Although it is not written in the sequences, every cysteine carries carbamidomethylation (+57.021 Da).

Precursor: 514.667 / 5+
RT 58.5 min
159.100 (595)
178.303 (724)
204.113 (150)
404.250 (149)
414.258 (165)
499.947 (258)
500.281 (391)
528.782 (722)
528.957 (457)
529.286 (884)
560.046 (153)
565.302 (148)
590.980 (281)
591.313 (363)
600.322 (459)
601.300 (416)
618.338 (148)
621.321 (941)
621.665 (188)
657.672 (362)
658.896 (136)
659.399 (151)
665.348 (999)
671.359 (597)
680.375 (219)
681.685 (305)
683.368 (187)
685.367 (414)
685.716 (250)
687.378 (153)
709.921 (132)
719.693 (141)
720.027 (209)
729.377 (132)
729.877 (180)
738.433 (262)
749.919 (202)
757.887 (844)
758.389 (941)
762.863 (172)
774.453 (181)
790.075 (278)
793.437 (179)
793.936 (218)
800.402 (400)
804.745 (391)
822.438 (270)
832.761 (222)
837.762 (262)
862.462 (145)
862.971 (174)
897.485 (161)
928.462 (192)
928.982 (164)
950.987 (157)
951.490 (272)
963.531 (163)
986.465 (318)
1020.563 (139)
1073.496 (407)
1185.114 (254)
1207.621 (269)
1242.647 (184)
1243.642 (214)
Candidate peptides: {"WFPAVCAHSKKQGKQEAADAALR": "99%"}
Mods: only the fixed ones | Calculated monoisotopic mass: 2568.3020 Da | Explained intensity: 66% | From protein: Double-stranded RNA-specific adenosine deaminase (ADAR, P55265) | Protein positions: 768-790 | Order not shown by the fragments: F2-V5, C6-H8, A20-L22
Annotated peaks:
159.100 (595) (z1)
178.303 (724) (unassigned)
204.113 (150) (c1)
404.250 (149) (unassigned)
414.258 (165) (z4)
499.947 (258) (z14^3)
500.281 (391) (z14^3 isotope)
528.782 (722) (z10^2)
528.957 (457) (z15^3)
529.286 (884) (z5)
560.046 (153) (unassigned)
565.302 (148) (unassigned)
590.980 (281) (c15^3)
591.313 (363) (c15^3 isotope)
600.322 (459) (z6)
601.300 (416) (c10^2)
618.338 (148) (c5)
621.321 (941) (z12^2)
621.665 (188) (unassigned)
657.672 (362) (c17^3)
658.896 (136) (unassigned)
659.399 (151) (unassigned)
665.348 (999) (c11^2)
671.359 (597) (z7)
680.375 (219) (unassigned)
681.685 (305) (unassigned)
683.368 (187) (unassigned)
685.367 (414) (z13^2)
685.716 (250) (unassigned)
687.378 (153) (y7)
709.921 (132) (unassigned)
719.693 (141) (c19^3)
720.027 (209) (c19^3 isotope)
729.377 (132) (c12^2)
729.877 (180) (c12^2 isotope)
738.433 (262) (unassigned)
749.919 (202) (unassigned)
757.887 (844) (c13^2)
758.389 (941) (c13^2 isotope)
762.863 (172) (unassigned)
774.453 (181) (unassigned)
790.075 (278) (unassigned)
793.437 (179) (unassigned)
793.936 (218) (unassigned)
800.402 (400) (z8)
804.745 (391) (c22^3)
822.438 (270) (unassigned)
832.761 (222) (unassigned)
837.762 (262) (unassigned)
862.462 (145) (unassigned)
862.971 (174) (unassigned)
897.485 (161) (unassigned)
928.462 (192) (z9)
928.982 (164) (unassigned)
950.987 (157) (unassigned)
951.490 (272) (unassigned)
963.531 (163) (unassigned)
986.465 (318) (c8)
1020.563 (139) (unassigned)
1073.496 (407) (c9)
1185.114 (254) (unassigned)
1207.621 (269) (unassigned)
1242.647 (184) (z12+H)
1243.642 (214) (z12+H isotope)

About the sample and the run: Biological source: Homo sapiens. HPF1KO U2OS cells, 2 mM H2O2 10 min; whole cell or nuclear soluble lysate; acidic Arg-C Ultra digestion (pH 5, 3 h); anti-mono-ADPr peptide IP; Orbitrap Fusion Lumos with FAIMS, adenine-ion-triggered HCD or ETD fragmentation. Sample details: strain: U2OS; material: cells; genotype: HPF1 knockout; treatment: hydrogen peroxide; dose: 2 mM; time: 10 min; extract: whole cell lysate, mono-ADP-ribose peptide enrichment. Digestion enzyme: trypsin. Data were collected with ETD fragmentation on Orbitrap Fusion Lumos.